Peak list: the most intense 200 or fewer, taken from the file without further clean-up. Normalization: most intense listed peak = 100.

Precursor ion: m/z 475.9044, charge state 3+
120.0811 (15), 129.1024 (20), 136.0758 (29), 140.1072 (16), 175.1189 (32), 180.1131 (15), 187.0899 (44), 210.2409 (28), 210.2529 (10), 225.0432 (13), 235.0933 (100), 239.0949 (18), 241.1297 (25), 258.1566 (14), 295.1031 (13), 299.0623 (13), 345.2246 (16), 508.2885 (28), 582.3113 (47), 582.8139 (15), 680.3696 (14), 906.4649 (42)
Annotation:
  136.0758 imm. Y
  175.1189 y(1)
  235.0933 a(2)
  258.1566 int TR
  345.2246 y(3)
  508.2885 y(4)
  582.3113 y(10)^2+
  582.8139 y(10)^2+ iso1
  680.3696 y(6)
  906.4649 y(8)
Candidates, best first:
1. C[Methylthio]ITRPETAYGLR: very high
Mods: methylthio (MMTS) blocking on C1
Share of listed intensity explained: 59%
Bonds covered: 6 of 11
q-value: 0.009
Precursor neutral mass: 1424.691 Da

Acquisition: The study's record names Caenorhabditis elegans and Homo sapiens. The protein sample was treated with trypsin for digestion. The technique used to fragment the peptides was HCD.